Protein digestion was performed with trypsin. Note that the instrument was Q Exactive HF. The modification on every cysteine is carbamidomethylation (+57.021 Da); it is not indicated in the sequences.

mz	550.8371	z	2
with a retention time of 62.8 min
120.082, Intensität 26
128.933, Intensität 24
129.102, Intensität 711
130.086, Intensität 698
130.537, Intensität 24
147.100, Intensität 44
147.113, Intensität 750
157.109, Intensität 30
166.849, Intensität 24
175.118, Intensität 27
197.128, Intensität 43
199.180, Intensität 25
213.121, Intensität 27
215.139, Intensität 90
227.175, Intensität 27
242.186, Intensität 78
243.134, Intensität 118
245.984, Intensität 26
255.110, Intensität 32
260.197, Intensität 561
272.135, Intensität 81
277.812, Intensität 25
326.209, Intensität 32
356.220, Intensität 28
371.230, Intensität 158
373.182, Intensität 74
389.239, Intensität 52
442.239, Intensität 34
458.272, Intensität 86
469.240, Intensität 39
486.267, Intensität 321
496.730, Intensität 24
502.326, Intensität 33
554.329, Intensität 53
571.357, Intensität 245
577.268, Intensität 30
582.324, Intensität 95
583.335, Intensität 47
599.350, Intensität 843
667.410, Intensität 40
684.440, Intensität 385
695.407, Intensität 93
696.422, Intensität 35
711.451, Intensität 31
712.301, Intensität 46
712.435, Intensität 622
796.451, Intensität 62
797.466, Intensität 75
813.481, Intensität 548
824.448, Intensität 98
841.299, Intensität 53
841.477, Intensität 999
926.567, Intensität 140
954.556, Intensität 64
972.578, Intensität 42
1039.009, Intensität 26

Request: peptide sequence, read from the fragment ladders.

Precursor m/z = 550.8371, charge = 2+, neutral mass = 1099.660 Da.

y series, C-terminal end first, starting from the mass of water plus a proton (19.018):
y1 147.113: +128.095 = K
y2 260.197: +113.084 = L/I
y3 389.239: +129.042 = E
y4 502.326: +113.087 = L/I
Step from the last y ion to MH+: 598.34 = unidentified residues

Take a proton (1.007) as the start and read the b series from the N-terminus:
b2 272.135: +271.128 = a gap that may be D + R (this step gives no order)
b3 373.182: +101.047 = T
b4 486.267: +113.085 = L/I
b5 599.350: +113.083 = L/I
b6 712.435: +113.085 = L/I
b7 841.477: +129.042 = E
b8 954.556: +113.079 = L/I
The gap from the last b ion to the whole peptide (MH+, less water) is 128.10, which corresponds to K

That gives (271.128 Da)TLLLELK; these steps do not settle the rest. Any L could be I.

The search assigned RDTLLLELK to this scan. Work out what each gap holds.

Gap 271.128 -> RD (271.128)
Its calculated mass is 1099.660 Da, and the precursor gives 1099.660.

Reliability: firm, 99%
Labelled peaks: y(1)-H2O+ at 129.102 | y(1)-NH3+ at 130.086 | y(1)+ at 147.113 | internal TL-H2O at 197.128 | internal LL-CO at 199.180 | internal TL at 215.139 | internal LL at 227.175 | y(2)-H2O+ at 242.186 | internal LE at 243.134 | b(2)-NH3+ at 255.110 | y(2)+ at 260.197 | b(2)+ at 272.135 | internal LLE at 356.220 | y(3)-H2O+ at 371.230 | b(3)+ at 373.182 | y(3)+ at 389.239 | a(4)+ at 458.272 | b(4)-NH3+ at 469.240 | b(4)+ at 486.267 | y(4)+ at 502.326 | a(5)+ at 571.357 | b(5)-NH3+ at 582.324 | b(5)+ at 599.350 | a(6)+ at 684.440 | b(6)-NH3+ at 695.407 | b(6)+ at 712.435 | a(7)+ at 813.481 | b(7)-NH3+ at 824.448 | b(7)+ at 841.477 | a(8)+ at 926.567 | b(8)+ at 954.556